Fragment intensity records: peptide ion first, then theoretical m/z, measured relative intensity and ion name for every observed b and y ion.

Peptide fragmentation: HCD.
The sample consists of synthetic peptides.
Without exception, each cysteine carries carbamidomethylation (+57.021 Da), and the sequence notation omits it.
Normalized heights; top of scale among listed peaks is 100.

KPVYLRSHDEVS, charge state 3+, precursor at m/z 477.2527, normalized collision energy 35
-----
1. 106.050	27 y1
2. 205.118	9 y2
3. 226.155	5 b2
4. 325.223	3 b3
5. 488.287	1 b4
6. 491.285	10 b8²⁺
7. 548.799	40 b9²⁺
8. 613.320	100 b10²⁺
9. 651.328	7 y11²⁺
10. 662.854	8 b11²⁺
11. 942.464	1 y8
12. 1105.527	4 y9
-----

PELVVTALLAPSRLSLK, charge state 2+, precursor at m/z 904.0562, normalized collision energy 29
-----
1. 147.113	9 y1
2. 227.103	40 b2
3. 260.197	6 y2
4. 340.187	78 b3
5. 347.229	5 y3
6. 439.255	70 b4
7. 460.313	2 y4
8. 538.324	38 b5
9. 639.371	15 b6
10. 684.932	3 y13²⁺
11. 710.408	21 b7
12. 734.466	6 y14²⁺
13. 774.461	4 b15²⁺
14. 791.009	16 y15²⁺
15. 800.499	100 y7
16. 823.492	28 b8
17. 855.530	5 y16²⁺
18. 871.536	97 y8
19. 936.576	17 b9
20. 984.620	78 y9
21. 1007.614	13 b10
22. 1097.704	54 y10
23. 1168.741	43 y11
24. 1269.789	83 y12
25. 1347.799	3 b13
26. 1368.857	52 y13
27. 1467.926	13 y14
28. 1581.010	3 y15
29. 1661.000	3 b16
-----

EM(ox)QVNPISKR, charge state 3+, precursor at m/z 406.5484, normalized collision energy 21
-----
1. 175.119	3 y1
2. 195.627	1 y3²⁺
3. 277.085	4 b2
4. 300.695	45 y5²⁺
5. 303.214	2 y2
6. 357.716	61 y6²⁺
7. 390.246	40 y3
8. 405.144	1 b3
9. 407.251	40 y7²⁺
10. 471.280	100 y8²⁺
11. 503.330	4 y4
12. 504.212	2 b4
13. 544.798	4 y9²⁺
14. 600.383	16 y5
15. 618.255	8 b5
16. 714.426	5 y6
-----

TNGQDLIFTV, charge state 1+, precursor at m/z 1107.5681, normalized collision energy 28
-----
1. 216.098	13 b2
2. 273.119	14 b3
3. 401.178	18 b4
4. 516.205	46 b5
5. 629.289	100 b6
6. 742.373	72 b7
7. 889.441	17 b8
8. 990.489	15 b9
-----